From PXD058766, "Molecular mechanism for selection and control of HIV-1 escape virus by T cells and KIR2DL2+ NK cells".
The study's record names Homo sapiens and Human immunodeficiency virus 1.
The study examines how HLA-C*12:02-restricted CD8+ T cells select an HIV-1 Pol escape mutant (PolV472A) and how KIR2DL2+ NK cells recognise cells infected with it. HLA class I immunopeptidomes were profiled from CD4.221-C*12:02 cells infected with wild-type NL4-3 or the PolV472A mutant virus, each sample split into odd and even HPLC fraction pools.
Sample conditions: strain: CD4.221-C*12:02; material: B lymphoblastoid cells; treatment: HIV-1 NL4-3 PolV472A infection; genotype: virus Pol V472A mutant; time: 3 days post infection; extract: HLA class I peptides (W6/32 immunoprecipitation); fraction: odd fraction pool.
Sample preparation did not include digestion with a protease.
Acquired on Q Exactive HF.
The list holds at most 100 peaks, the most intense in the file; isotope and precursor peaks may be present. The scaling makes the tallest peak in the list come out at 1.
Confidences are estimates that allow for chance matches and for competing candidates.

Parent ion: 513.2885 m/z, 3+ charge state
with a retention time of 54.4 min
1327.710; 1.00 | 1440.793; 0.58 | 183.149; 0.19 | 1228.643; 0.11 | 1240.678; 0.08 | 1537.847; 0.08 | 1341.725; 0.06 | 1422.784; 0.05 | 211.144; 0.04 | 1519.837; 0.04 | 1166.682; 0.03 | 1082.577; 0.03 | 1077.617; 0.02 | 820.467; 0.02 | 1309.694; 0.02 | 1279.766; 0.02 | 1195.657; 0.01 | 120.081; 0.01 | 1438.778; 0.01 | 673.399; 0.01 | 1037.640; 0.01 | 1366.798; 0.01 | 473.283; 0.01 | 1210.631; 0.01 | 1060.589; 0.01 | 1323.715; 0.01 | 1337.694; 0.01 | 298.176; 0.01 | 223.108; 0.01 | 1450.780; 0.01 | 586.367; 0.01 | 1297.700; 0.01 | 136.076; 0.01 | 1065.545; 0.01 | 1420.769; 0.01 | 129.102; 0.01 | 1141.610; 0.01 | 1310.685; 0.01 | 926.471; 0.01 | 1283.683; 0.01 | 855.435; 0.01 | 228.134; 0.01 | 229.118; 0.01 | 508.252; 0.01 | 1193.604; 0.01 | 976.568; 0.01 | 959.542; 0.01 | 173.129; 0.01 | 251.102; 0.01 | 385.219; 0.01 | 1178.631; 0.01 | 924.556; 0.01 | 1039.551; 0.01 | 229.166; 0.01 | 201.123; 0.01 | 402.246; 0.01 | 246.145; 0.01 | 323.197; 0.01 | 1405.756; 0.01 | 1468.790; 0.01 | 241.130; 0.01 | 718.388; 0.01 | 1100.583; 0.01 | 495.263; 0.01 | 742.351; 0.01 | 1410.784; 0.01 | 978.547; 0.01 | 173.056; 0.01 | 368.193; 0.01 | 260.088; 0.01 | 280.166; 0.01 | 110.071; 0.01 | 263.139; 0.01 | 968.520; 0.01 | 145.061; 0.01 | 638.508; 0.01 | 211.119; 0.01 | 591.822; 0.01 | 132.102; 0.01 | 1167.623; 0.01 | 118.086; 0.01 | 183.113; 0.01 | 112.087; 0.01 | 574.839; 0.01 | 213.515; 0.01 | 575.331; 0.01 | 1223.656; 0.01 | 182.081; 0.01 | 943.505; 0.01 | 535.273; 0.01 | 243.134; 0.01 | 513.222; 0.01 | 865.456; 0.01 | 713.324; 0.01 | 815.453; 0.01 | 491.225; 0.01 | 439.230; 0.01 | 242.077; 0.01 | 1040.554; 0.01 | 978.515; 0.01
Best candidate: PLSYTRFSLARQV (very strong, 99%)
Formula: C70H112N20O19 | Backbone bonds with an ion: 12 of 12 | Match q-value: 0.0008 | Measured neutral mass: 1536.844 Da | Stretches of unproven order: none
Peak labels:
112.087 immonium R-NH3
118.086 y1
120.081 immonium F
136.076 immonium Y
173.129 int. LS-CO
183.113 int. LS-H2O
183.149 a2
201.123 int. LS
211.144 b2
223.108 int. SY-CO
228.134 y2-H2O
229.118 y2-NH3
246.145 y2
251.102 int. SY
280.166 b3-H2O
298.176 b3
385.219 y3-NH3
402.246 y3
473.283 y4
508.252 int. SYTR
586.367 y5
673.399 y6
718.388 b6
820.467 y7
865.456 b7
959.542 y8-NH3
976.568 y8
1060.589 y9-NH3
1077.617 y9
1223.656 y10-NH3
1240.678 y10
1309.694 y11-H2O
1327.710 y11
1420.769 b12
1422.784 y12-H2O
1440.793 y12
1537.847 parent